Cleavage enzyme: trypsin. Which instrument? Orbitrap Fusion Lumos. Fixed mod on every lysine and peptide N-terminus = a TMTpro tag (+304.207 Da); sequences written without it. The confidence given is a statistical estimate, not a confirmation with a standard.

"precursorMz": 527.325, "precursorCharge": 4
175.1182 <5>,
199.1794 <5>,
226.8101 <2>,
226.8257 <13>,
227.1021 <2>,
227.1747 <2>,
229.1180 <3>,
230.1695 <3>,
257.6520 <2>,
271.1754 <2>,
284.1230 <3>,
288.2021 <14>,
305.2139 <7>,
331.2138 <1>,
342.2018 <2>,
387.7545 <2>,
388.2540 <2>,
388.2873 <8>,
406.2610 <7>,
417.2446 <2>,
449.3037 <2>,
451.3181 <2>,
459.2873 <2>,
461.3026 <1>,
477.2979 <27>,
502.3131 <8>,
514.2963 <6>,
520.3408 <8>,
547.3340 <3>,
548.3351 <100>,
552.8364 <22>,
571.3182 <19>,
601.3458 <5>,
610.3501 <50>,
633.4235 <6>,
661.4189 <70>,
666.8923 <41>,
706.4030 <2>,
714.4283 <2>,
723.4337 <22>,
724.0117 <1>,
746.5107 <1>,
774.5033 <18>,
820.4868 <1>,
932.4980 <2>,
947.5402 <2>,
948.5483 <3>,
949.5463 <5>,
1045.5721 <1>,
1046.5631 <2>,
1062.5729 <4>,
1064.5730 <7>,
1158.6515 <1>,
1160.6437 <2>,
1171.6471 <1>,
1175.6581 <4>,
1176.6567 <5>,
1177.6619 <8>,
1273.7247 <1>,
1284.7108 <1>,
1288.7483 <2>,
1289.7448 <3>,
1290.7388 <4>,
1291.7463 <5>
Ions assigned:
175.1182  y1
288.2021  y2
417.2446  y3
514.2963  y4
257.6520  y4 2+
571.3182  y5
502.3131  y6 2+
552.8364  y7 2+
610.3501  y8 2+
666.8923  y9 2+
723.4337  y10 2+
406.2610  b1
477.2979  b2
548.3351  b3
661.4189  b4
774.5033  b5
271.1754  y2-NH3
601.3458  y8-H2O 2+
714.4283  y10-H2O 2+
459.2873  b2-H2O
449.3037  a2
520.3408  a3
633.4235  a4
746.5107  a5
199.1794  internal IL-CO
227.1021  internal PE
227.1747  internal IL
229.1180  internal LD
284.1230  internal GPE
342.2018  internal LLD
706.4030  internal DTKG
305.2139  cleaved tag
Likeliest peptide: TAAILLDTKGPEIR
Probability: 0.99
Alternative assignments: -
Formula: C82[13C]14H166N20[15N]4O27 | Intensity explained: 82% | Cleavages seen: 13 of 13 | Observed mass: 2105.271 Da